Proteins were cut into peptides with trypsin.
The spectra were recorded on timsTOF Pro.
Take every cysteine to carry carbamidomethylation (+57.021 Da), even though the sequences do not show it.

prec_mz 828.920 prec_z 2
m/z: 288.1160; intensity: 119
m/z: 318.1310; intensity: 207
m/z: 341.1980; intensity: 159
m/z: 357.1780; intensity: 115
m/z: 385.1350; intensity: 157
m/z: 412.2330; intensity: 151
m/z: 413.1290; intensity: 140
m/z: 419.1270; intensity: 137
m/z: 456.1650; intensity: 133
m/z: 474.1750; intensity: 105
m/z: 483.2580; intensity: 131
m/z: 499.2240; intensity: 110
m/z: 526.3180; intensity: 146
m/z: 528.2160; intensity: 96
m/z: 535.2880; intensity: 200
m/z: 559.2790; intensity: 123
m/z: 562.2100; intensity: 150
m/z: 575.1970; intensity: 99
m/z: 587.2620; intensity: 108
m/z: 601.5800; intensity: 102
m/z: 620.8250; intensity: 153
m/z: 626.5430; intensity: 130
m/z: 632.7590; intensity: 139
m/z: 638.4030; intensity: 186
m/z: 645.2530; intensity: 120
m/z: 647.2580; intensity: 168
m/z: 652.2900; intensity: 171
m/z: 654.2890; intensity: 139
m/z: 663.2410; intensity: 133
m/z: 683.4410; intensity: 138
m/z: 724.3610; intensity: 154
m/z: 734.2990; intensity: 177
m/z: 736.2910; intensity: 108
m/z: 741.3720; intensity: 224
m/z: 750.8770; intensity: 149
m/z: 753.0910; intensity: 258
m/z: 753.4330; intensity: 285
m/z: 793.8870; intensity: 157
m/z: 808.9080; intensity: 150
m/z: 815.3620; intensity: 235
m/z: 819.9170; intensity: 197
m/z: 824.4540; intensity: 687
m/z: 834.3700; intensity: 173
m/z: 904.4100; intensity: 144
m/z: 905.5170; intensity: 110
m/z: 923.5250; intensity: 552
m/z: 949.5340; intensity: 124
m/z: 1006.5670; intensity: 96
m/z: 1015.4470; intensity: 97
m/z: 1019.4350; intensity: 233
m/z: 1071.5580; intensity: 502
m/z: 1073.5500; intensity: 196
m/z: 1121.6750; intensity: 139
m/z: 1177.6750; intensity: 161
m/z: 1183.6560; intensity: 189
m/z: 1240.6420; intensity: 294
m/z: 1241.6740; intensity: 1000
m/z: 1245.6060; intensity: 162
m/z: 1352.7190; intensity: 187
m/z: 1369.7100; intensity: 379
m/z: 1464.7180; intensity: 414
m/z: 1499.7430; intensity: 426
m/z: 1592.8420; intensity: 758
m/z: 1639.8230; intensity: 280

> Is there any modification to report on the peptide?
Yes, as follows: oxidation on M7.

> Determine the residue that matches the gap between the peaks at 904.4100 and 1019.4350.
The two peaks differ by 115.0250; this matches aspartate (D), residue mass 115.0269.

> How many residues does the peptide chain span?
16 amino acid residues.

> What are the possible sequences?
ASEEGIM[Oxidation]VADIIAGHK [99%]

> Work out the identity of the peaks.
- 288.1160: b3
- 341.1980: y3
- 412.2330: y4
- 456.1650: b5-H2O
- 474.1750: b5
- 587.2620: b6
- 638.4030: y6
- 734.2990: b7
- 741.3720: y14-NH3²⁺
- 753.4330: y7
- 815.3620: b8-H2O
- 819.9170: parent-H2O²⁺
- 824.4540: y8
- 904.4100: b9
- 905.5170: y9-H2O
- 923.5250: y9
- 1006.5670: y10-CH4SO
- 1019.4350: b10
- 1183.6560: y11
- 1245.6060: b12
- 1369.7100: y13

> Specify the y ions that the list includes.
y3, y4, y6, y7, y8, y9, y11 and y13.

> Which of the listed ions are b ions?
b3, b5, b6, b7, b9, b10 and b12.

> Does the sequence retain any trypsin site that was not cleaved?
The peptide contains none.